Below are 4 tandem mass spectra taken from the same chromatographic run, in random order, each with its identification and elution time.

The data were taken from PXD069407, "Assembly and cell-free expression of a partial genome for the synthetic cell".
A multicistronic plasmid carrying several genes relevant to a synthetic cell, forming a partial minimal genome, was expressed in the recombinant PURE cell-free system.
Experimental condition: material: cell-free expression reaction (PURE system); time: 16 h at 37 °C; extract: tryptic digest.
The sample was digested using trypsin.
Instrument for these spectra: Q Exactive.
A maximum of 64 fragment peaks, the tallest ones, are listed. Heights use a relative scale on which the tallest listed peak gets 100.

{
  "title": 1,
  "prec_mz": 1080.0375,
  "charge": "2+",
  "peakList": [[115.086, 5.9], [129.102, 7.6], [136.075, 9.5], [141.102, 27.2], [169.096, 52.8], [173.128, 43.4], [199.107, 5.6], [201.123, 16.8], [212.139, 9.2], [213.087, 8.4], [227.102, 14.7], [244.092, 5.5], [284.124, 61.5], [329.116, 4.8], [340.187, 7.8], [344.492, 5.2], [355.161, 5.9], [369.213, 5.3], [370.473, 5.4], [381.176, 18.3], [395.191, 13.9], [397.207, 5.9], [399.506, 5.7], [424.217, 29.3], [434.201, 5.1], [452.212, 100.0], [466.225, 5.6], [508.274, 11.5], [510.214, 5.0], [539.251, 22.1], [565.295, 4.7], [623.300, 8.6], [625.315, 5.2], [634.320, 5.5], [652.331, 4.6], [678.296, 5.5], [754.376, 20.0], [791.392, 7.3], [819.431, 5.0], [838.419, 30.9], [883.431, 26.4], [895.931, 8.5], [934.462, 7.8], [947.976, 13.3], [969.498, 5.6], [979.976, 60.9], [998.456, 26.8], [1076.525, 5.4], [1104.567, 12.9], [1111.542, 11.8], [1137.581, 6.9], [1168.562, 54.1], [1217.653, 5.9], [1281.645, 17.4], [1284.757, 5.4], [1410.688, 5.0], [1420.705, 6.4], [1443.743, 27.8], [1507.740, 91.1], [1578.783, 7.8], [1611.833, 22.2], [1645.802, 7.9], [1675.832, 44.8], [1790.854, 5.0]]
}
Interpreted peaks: y2 +M[+15.9949]Y 329.12, y4 +PI 539.25, y7 +TSR 883.43, y8 +D 998.46, y9 +L 1111.54, y10 +G 1168.56, y11 +L 1281.65, y12 +E 1410.69, y13 +P 1507.74, y13++ 754.38, y14 +A 1578.78, y15 +P 1675.83, y15++ 838.42, y16 +D 1790.85, y16++ 895.93, y18++ +PA 979.98, b2 +SI 201.12, b4 +PA 369.21, b7 +DPA 652.33, y7-CH4SO 819.43, y8-CH4SO 934.46, y10-CH4SO 1104.57, y11-CH4SO 1217.65, y13-CH4SO 1443.74, y15-CH4SO 1611.83, y18-CH4SO++ 947.98, b5-H2O 466.23, b7-H2O 634.32, a2 173.13, internal PA-CO 141.10, internal PA 169.10, internal PE-CO 199.11, internal DP 213.09, internal PE 227.10, internal PAD 284.12, internal PEL 340.19, internal ADPA 355.16, internal PADP 381.18, internal PAPE 395.19, internal IPAD 397.21, internal PADPA 452.21, internal PAPEL 508.27, internal PAPELG 565.30, internal PELGLD 625.32, immonium Y 136.08
Match: SIPADPAPELGLDTSRPIM[+15.9949]Y
Chance of being right: 0.99
Elution time: 100.0 minutes

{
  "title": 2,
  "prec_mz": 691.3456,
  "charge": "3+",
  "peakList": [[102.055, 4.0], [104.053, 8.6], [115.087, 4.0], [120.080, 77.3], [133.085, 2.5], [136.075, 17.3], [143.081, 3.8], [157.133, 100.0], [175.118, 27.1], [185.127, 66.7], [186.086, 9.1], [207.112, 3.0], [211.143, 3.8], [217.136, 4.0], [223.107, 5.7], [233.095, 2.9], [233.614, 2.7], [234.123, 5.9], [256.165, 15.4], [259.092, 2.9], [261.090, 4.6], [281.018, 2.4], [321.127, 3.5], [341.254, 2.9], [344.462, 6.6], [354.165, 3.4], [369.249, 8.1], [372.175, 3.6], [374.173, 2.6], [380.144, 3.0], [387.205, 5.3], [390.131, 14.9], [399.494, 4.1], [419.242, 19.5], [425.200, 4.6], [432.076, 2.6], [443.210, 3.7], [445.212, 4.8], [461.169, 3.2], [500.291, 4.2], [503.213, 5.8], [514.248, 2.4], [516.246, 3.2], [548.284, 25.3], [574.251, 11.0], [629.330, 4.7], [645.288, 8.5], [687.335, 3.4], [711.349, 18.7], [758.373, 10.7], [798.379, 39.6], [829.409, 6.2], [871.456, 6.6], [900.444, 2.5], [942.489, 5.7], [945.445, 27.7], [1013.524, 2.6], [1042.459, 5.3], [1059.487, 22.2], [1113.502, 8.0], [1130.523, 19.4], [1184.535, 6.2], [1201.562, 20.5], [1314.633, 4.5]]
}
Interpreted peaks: y1 +R 175.12, y3 +MI 419.24, y4 +E 548.28, y5 +Y 711.35, y6 +S 798.38, y7 +F 945.45, y8 +N 1059.49, y9 +A 1130.52, y10 +A 1201.56, b2 +AI 185.13, b3 +A 256.17, b4 +L 369.25, b5 +M 500.29, b6 +E 629.33, b7 +E 758.37, b8 +I 871.46, b9 +A 942.49, b10 +A 1013.52, y8-NH3 1042.46, y9-NH3 1113.50, y10-NH3 1184.54, a2 157.13, a4 341.25, internal AA-CO 115.09, internal AA 143.08, internal AN 186.09, internal ME-CO 233.10, internal EE 259.09, internal ME 261.09, internal EEI-H2O 354.17, internal EEI 372.18, internal LME 374.17, internal SYE 380.14, internal MEE 390.13, internal EEIA 443.21, internal ALME 445.21, internal LMEE 503.21, immonium E 102.06, immonium M 104.05, immonium F 120.08, immonium Y 136.08
Match: AIALMEEIAANFSYEMIR
Chance of being right: 0.99
Elution time: 121.1 minutes

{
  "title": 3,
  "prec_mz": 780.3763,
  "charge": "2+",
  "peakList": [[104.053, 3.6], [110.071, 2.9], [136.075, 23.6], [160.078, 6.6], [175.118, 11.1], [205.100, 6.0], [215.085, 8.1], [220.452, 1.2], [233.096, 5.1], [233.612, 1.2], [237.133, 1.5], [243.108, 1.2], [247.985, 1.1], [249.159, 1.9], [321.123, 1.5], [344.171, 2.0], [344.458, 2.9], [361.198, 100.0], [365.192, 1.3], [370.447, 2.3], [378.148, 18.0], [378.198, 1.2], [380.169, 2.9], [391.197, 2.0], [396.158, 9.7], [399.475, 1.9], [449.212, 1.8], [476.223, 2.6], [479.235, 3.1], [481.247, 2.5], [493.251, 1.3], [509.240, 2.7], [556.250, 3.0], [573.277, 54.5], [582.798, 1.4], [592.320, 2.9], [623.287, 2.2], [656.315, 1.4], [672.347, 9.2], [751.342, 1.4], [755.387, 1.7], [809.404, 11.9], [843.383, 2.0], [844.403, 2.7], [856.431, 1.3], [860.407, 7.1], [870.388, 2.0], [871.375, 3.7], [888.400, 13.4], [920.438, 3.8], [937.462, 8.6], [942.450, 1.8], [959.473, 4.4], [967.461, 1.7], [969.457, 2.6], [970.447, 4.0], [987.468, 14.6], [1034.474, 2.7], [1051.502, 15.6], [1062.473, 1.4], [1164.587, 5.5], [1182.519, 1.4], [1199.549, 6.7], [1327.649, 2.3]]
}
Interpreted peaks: y1 +R 175.12, y2 +W 361.20, y3 +D 476.22, y4 +P 573.28, y5 +V 672.35, y6 +H 809.40, y7 +Q 937.46, y8 +N 1051.50, y9 +L 1164.59, y9++ 582.80, y10 +Y 1327.65, b2 +MT 233.10, b3 +Y 396.16, b4 +L 509.24, b5 +N 623.29, b6 +Q 751.34, b7 +H 888.40, b8 +V 987.47, b10 +PD 1199.55, y2-NH3 344.17, y4-NH3 556.25, y7-NH3 920.44, y8-NH3 1034.47, b2-H2O 215.09, b3-H2O 378.15, b7-H2O 870.39, b7-NH3 871.38, b8-H2O 969.46, b8-NH3 970.45, b10-NH3 1182.52, a2 205.10, a4 481.25, a7 860.41, a8 959.47, internal HV 237.13, internal NQ 243.11, internal QHV 365.19, internal NQH 380.17, internal YLN 391.20, internal HVPD 449.21, internal NQHV 479.24, internal LNQH 493.25, immonium M 104.05, immonium H 110.07, immonium Y 136.08
Match: MTYLNQHVPDWR
Chance of being right: 0.99
Elution time: 84.5 minutes

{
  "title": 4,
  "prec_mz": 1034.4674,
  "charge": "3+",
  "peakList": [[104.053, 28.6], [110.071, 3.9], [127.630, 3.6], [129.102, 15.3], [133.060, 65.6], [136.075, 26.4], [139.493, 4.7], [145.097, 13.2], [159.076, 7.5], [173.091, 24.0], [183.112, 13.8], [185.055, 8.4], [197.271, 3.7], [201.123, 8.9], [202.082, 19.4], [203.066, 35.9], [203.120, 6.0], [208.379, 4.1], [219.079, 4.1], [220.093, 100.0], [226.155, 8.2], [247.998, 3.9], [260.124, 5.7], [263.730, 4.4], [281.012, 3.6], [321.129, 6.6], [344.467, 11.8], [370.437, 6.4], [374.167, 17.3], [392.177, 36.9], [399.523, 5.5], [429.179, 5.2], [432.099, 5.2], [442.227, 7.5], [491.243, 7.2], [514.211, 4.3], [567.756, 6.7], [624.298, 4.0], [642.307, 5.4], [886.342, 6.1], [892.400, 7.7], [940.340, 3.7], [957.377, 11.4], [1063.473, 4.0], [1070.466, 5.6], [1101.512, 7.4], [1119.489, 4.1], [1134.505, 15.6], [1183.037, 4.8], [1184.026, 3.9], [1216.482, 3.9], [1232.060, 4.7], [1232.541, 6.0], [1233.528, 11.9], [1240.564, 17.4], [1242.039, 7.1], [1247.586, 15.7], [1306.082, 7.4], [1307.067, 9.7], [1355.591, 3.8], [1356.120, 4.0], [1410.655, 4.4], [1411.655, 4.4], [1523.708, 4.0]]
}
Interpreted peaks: y1 +N 133.06, y2 +S 220.09, y4 +TA 392.18, y5 +V 491.24, b2 +KP 226.16, b4 +TD 442.23, b6 +AE 642.31, b8 +SY 892.40, b10 +GN 1063.47, b11 +A 1134.51, b11++ 567.76, b12 +I 1247.59, b12++ 624.30, b13 +Y 1410.66, b14 +I 1523.71, b20++ 1101.51, b21++ +Y 1183.04, b22++ +D 1240.56, b23++ +M 1306.08, b24++ +V 1355.59, y2-H2O 202.08, y2-NH3 203.07, y4-H2O 374.17, b22-NH3++ 1232.06, internal TA-CO 145.10, internal AS 159.08, internal TA 173.09, internal VT-H2O 183.11, internal VT 201.12, internal TAS 260.12, internal PTDAE 514.21, immonium M 104.05, immonium H 110.07, immonium Y 136.08, b13 13C 1411.66
Match: KPTDAESYGNAIYIANHQNNYDMVTASN
Chance of being right: 0.99
Elution time: 89.6 minutes